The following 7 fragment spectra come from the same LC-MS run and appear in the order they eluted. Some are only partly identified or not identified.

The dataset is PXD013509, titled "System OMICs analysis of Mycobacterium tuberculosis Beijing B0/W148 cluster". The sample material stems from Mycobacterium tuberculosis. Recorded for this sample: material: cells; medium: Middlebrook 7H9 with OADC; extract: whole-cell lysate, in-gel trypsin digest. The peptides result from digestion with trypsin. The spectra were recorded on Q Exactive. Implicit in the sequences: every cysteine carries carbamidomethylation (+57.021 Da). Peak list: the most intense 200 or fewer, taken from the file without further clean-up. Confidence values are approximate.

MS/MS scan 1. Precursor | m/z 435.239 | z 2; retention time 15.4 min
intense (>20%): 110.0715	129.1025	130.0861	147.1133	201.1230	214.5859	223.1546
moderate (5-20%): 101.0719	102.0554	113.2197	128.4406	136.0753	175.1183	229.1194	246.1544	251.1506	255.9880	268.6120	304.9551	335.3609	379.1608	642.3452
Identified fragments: none made
Best hit: none found

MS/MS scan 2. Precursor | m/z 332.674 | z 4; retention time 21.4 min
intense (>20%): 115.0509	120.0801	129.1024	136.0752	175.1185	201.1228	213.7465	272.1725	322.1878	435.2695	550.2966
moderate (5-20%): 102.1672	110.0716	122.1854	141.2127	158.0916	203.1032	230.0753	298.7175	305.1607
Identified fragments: none made
Best hit: unidentified

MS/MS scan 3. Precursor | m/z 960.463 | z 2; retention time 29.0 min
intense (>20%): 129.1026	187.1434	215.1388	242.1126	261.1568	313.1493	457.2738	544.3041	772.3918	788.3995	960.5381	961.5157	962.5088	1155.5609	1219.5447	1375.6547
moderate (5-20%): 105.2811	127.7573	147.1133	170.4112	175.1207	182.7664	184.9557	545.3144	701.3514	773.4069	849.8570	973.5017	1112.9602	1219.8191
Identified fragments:
- 129.1026: y1-H2O
- 147.1133: y1
- 187.1434: a2
- 215.1388: b2
- 261.1568: y2
- 457.2738: y4
- 544.3041: y5
- 772.3918: y7
- 1219.5447: y11
- 1375.6547: y13
Best hit: ITGTATGVDM(+15.99)ANPMSPVNK - 45%; alternatively ITGTATGVDMANPM(+15.99)SPVNK - 45%
The fragments leave the site open.

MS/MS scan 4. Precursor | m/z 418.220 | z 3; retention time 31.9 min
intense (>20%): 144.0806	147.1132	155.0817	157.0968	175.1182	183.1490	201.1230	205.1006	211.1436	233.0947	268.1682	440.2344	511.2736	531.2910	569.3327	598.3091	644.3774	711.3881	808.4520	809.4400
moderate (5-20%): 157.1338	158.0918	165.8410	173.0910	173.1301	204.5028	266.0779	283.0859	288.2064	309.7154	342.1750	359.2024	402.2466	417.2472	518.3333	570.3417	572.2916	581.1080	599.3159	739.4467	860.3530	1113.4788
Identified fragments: none made
Best hit: unknown

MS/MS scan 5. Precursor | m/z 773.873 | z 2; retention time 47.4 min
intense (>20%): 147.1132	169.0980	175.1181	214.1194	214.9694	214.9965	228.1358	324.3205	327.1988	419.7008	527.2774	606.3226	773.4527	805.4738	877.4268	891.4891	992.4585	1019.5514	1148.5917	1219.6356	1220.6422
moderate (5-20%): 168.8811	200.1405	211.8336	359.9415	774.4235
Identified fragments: none made
Best hit: unidentified

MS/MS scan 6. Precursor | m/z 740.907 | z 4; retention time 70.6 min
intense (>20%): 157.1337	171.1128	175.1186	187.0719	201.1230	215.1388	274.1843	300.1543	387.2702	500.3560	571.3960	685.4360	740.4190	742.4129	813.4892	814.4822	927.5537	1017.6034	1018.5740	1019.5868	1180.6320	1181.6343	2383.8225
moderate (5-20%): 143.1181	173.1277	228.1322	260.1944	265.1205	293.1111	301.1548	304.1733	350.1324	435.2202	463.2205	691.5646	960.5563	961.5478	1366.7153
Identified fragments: none made
Best hit: unassigned
A peptide near this m/z would explain some peaks: LGEYGFQNALIVR [z=2] - b2 171.1128, y1 175.1186, b3 300.1543, y3 387.2702, b4 463.2205, y4 500.3560, y5 571.3960, y6 685.4360, y7 813.4892, y8 960.5563, y12 1366.7153

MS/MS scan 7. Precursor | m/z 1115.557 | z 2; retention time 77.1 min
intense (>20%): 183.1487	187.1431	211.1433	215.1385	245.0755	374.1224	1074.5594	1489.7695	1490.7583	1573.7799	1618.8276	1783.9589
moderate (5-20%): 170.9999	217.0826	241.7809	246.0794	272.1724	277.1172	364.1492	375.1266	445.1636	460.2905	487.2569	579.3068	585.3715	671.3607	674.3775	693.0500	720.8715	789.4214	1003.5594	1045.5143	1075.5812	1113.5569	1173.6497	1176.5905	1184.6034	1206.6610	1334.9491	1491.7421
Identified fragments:
- 187.1431: a2
- 215.1385: b2
- 272.1724: y2
- 364.1492: SFE internal
- 585.3715: y5
- 1206.6610: y10
- 1489.7695: y13
- 1618.8276: y14
Best hit: TLYSFEPDATMLFESLLPR - 90%